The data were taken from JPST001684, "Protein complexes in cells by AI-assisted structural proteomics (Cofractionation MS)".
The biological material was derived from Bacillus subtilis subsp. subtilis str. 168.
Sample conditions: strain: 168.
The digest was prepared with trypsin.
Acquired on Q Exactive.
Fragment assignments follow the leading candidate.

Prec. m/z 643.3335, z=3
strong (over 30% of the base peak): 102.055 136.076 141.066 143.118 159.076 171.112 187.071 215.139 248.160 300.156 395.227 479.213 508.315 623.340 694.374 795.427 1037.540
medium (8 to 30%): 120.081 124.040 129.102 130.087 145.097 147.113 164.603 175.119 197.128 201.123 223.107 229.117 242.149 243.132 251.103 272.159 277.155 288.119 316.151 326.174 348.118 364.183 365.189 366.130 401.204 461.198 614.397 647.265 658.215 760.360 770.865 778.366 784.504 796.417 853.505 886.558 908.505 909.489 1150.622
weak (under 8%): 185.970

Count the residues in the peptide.
It has 17 residues.

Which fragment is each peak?
y1 = 147.113, y2 = 248.160, y3 = 395.227, y4 = 508.315, y5 = 623.340, y6 = 694.374, y7 = 795.427, y8 = 908.505, y9 = 1037.540, y10 = 1150.622, b2 = 187.071, b3 = 300.156, b7 = 778.366, y1-H2O = 129.102, y1-NH3 = 130.087, b6-H2O = 647.265, b7-H2O = 760.360, a2 = 159.076, a3 = 272.159, int. IT-H2O = 197.128, int. LD-CO = 201.123, int. IT = 215.139, int. SY-CO = 223.107, int. LD = 229.117, int. EL = 243.132, int. SY = 251.103, int. YL = 277.155, int. TAD = 288.119, int. LDS = 316.151, int. DSY-H2O = 348.118, int. DSY = 366.130, int. ITAD = 401.204, int. LDSY = 479.213, immonium E = 102.055, immonium F = 120.081, immonium Y = 136.076

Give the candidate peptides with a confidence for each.
GELDSYLIEITADIFTK
Conf.: high

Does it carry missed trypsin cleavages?
Missed cleavages: none.

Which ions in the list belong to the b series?
b2, b3 and b7.

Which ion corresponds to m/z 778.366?
The peak at m/z 778.366 comes from b7, that is, the first 7 residues (GELDSYL), charge 1+.

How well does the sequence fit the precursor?
Theoretical m/z 643.3348; mass error -2.0 ppm.